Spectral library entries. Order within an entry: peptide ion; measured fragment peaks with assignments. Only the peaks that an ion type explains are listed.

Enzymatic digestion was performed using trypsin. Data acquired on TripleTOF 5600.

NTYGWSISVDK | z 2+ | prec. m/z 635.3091
  {136.077, 20} imm(Y)
  {159.091, 13} imm(W)
  {188.102, 12} a2
  {216.097, 19} b2
  {245.116, 5} y2-NH3
  {262.143, 13} y2
  {361.157, 7} b3-H2O
  {361.211, 8} y3
  {379.159, 9} b3
  {407.171, 7} internal-YGW
  {436.181, 6} b4
  {448.245, 26} y4
  {561.319, 14} y5
  {626.304, 21} parent-H2O 2+
  {648.357, 40} y6
  {834.436, 24} y7
  {891.457, 95} y8
  {1054.520, 100} y9
Assignment confidence: 0.99

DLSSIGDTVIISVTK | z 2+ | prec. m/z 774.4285
  {201.123, 20} a2
  {229.122, 16} b2
  {298.135, 11} b3-H2O
  {385.169, 25} b4-H2O
  {434.260, 25} y4
  {498.257, 21} b5-H2O
  {547.344, 10} y5
  {573.282, 9} b6
  {660.433, 8} y6
  {759.499, 8} y7
  {860.541, 9} y8
  {975.582, 20} y9
  {1014.601, 8} y10-H2O
  {1032.589, 100} y10
  {1145.672, 16} y11
  {1232.691, 15} y12
  {1319.742, 29} y13
Assignment confidence: 0.99

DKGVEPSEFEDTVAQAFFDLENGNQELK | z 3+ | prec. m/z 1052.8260
  {389.237, 8} y3
  {529.263, 12} b5
  {631.343, 7} y5
  {688.363, 14} y6
  {802.403, 29} y7
  {842.380, 7} b8
  {852.390, 16} b16 2+
  {914.417, 6} y8-NH3
  {931.445, 27} y8
  {1044.530, 15} y9
  {1113.513, 8} b20 2+
  {1118.494, 6} b10
  {1142.535, 7} y10-NH3
  {1159.556, 29} y10
  {1235.056, 7} b22 2+
  {1306.624, 35} y11
  {1334.571, 12} b12
  {1433.636, 11} b13
  {1436.674, 5} y12-NH3
  {1453.693, 26} y12
  {1504.686, 25} b14
  {1506.708, 6} y13-H2O
  {1524.730, 12} y13
  {1632.741, 8} b15
  {1703.771, 6} b16
  {1723.832, 5} y15
  {1850.849, 10} b17
  {1997.906, 8} b18
  {2112.952, 7} b19
  {2355.055, 9} b21
  {2768.227, 5} b25
  {3010.355, 6} b27
  {3156.468, 100} parent
Assignment confidence: 0.99

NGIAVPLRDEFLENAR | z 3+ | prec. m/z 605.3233
  {120.082, 10} imm(F)
  {172.074, 23} b2
  {175.117, 5} y1
  {257.160, 11} a3
  {268.132, 8} b3-NH3
  {285.155, 35} b3
  {343.168, 6} y3-NH3
  {356.191, 7} b4
  {360.197, 12} y3
  {482.269, 7} internal-PLRD
  {489.241, 7} y4
  {566.288, 7} y9-H2O 2+
  {602.314, 8} y5
  {611.316, 5} internal-PLRDE
  {749.380, 15} y6
  {758.383, 9} internal-PLRDEF
  {850.466, 7} y15 2+
  {878.452, 8} y7
  {993.463, 11} y8
  {1245.620, 5} y10-NH3
  {1359.702, 55} y11
  {1458.759, 21} y12
  {1529.805, 100} y13
  {1642.904, 12} y14
Assignment confidence: 0.99

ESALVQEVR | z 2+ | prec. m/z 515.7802
  {175.116, 11} y1
  {274.188, 29} y2
  {403.233, 18} y3
  {531.291, 100} y4
  {630.362, 97} y5
  {743.438, 41} y6
  {814.466, 21} y7
  {856.445, 7} b8
  {1030.551, 13} parent
Assignment confidence: 0.99